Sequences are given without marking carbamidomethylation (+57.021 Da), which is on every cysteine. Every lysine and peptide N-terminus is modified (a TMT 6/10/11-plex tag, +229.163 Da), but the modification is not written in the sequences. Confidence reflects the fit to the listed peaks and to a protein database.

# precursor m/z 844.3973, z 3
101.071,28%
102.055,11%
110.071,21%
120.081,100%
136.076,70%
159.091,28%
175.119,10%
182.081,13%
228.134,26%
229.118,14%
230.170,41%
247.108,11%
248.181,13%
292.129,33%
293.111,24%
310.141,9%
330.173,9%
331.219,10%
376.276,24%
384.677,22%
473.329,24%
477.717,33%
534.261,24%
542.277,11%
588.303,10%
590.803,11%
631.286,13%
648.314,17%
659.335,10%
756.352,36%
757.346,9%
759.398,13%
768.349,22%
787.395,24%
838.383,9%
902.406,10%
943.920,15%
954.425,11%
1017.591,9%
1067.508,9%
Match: GNDDHWIIDTDYETFAVQY (0.90)
Modified residues: only the fixed ones
Molecular formula: C112[13C]4H160N25[15N]O38
Theoretical neutral mass: 2530.1491 Da
Precursor mass error: +8.3 ppm
Taxon: Bos taurus
Assigned peaks: immonium Q = 101.071, immonium E = 102.055, immonium H = 110.071, immonium F = 120.081, immonium Y = 136.076, immonium W = 159.091, y1 = 182.081, internal-VQ = 228.134, internal-ID = 229.118, cleaved tag = 230.170, y2-18 = 292.129, y2-17 = 293.111, y2 = 310.141, b5^2 = 384.677, b6^2 = 477.717, b7^2 = 534.261, b8^2 = 590.803, b4 = 631.286, b9^2 = 648.314, b11^2 = 756.352, b5 = 768.349, precursor-18^3 = 838.383, b13^2 = 902.406, b14-18^2 = 943.920, b6 = 954.425, b7 = 1067.508

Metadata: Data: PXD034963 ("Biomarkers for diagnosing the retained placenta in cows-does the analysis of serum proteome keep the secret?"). The material is from Bos taurus. Recorded for this sample: material: serum; time: 12-24 h after calving; mixed groups: retained placenta and physiologic puerperium samples plus pooled internal standard. The proteins had been digested by trypsin. The instrument was Q Exactive.